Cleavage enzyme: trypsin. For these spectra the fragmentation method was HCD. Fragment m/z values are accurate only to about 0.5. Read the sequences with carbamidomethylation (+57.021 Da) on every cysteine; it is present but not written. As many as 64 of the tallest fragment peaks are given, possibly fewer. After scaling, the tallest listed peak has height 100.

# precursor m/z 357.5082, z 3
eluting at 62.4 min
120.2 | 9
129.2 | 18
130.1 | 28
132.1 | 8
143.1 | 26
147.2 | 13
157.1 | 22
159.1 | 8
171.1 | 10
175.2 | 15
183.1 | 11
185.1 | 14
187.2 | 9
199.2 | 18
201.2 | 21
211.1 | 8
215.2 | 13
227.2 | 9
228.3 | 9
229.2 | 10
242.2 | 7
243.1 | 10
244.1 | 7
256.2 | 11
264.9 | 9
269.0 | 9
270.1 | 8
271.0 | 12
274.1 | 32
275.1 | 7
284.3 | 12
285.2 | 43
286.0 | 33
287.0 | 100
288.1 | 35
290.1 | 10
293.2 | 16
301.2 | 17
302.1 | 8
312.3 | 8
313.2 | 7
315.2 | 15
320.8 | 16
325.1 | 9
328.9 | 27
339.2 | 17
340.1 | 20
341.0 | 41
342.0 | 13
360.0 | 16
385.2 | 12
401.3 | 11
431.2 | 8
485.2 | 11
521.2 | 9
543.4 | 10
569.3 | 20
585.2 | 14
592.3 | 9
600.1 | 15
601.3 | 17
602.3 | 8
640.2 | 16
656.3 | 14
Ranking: {"DWLAGPHM(+15.99)K": "almost certain"}
Modifications: oxidation on M8 | Molecular formula: C48H71N13O13S | Precursor error: +1.2 ppm | Share of listed intensity explained: 19% | Backbone bonds with an ion: 6 of 8 | Measured neutral mass: 1069.503 Da | Order not fixed by the main ion series: D1-W2, H7-M8
Fragment annotation:
y1: 147.2
immonium W: 159.1
y4++: 264.9
a2: 274.1
y5++: 293.2
b6++: 320.8
y6++: 328.9
y7++: 385.2
y3: 431.2
b5: 543.4
y5: 585.2
b6: 640.2
y6: 656.3